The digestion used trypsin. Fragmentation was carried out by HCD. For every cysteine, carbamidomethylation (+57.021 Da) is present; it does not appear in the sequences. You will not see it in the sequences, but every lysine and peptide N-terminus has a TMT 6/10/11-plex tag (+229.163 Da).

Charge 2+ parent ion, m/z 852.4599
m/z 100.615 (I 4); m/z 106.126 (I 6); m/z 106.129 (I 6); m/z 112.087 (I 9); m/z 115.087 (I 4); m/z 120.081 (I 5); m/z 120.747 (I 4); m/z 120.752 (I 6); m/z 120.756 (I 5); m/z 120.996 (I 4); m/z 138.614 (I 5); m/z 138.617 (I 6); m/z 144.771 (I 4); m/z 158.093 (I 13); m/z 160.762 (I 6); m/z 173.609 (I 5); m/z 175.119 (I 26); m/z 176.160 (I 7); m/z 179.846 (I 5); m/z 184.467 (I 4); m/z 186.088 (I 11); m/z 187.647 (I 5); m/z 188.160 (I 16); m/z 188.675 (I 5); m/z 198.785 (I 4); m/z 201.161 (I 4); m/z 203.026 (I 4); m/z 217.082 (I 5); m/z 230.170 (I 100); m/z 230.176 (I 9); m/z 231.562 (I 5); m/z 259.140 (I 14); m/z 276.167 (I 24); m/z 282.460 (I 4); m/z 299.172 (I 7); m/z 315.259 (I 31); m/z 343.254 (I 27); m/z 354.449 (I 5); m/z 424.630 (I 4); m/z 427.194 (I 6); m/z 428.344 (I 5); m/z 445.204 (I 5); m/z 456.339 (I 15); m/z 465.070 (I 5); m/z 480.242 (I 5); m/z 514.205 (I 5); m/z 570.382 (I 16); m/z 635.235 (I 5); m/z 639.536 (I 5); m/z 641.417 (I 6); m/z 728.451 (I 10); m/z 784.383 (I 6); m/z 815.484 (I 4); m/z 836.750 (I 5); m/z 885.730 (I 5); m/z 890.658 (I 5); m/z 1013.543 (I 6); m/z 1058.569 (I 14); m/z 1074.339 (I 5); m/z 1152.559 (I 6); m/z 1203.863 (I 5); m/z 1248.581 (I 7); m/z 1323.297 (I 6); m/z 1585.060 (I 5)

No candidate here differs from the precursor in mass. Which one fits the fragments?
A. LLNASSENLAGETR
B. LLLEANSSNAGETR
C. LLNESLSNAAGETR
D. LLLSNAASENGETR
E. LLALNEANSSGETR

A

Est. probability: 0.99
Fragment matches: y1 at 175.119, y2 at 276.167, y12 at 1248.581, b1 at 343.254, b2 at 456.339, b3 at 570.382, b4 at 641.417, b5 at 728.451, b6 at 815.484, b8 at 1058.569, y1-NH3 at 158.093, y2-NH3 at 259.140, y4-NH3 at 445.204, a1 at 315.259, a2 at 428.344, internal-LNA at 299.172, imm R-NH3 at 112.087, cleaved tag at 230.170